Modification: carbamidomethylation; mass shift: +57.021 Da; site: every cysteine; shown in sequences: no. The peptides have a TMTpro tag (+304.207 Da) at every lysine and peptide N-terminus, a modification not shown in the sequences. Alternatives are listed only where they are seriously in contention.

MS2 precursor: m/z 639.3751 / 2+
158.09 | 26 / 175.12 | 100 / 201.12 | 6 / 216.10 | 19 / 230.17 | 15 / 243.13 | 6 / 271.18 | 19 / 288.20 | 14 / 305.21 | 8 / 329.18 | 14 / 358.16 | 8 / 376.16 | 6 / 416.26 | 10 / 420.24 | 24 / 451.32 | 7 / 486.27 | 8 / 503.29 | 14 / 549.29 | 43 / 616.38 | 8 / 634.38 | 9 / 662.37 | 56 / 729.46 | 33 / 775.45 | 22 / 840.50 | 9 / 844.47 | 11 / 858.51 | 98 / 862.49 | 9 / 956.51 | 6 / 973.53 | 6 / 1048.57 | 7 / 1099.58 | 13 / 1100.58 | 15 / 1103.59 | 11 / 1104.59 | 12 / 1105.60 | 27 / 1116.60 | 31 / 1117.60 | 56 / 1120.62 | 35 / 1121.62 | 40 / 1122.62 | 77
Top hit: DELLSQIR
Conf.: secure
Other candidates: none
Chemical formula: C49[13C]7H97N13[15N]2O18; Bond coverage: 7 of 7; Protein match: Leucine-rich repeat flightless-interacting protein 2 (Lrrfip2, Q4V7E8); Residues: 294-301; Protein's organism: Rattus norvegicus; Precursor neutral mass: 1276.736 Da
Ions assigned: y1-NH3 = 158.09; y1 = 175.12; int(LS) = 201.12; int(SQ) = 216.10; int(EL) = 243.13; y2-NH3 = 271.18; y2 = 288.20; cleaved tag = 305.21; int(LSQ) = 329.18; y3 = 416.26; b1 = 420.24; y4-NH3 = 486.27; y4 = 503.29; b2 = 549.29; y5 = 616.38; a3 = 634.38; b3 = 662.37; y6 = 729.46; b4 = 775.45; y7-H2O = 840.50; b5-H2O = 844.47; y7 = 858.51; b5 = 862.49

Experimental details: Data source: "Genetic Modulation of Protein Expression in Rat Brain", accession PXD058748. The specimen is from Rattus norvegicus. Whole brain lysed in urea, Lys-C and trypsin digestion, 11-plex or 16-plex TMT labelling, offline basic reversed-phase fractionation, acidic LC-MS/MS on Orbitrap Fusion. Conditions of this sample: material: whole brain. Protein cleavage by trypsin. Which instrument and fragmentation? Orbitrap Fusion and HCD.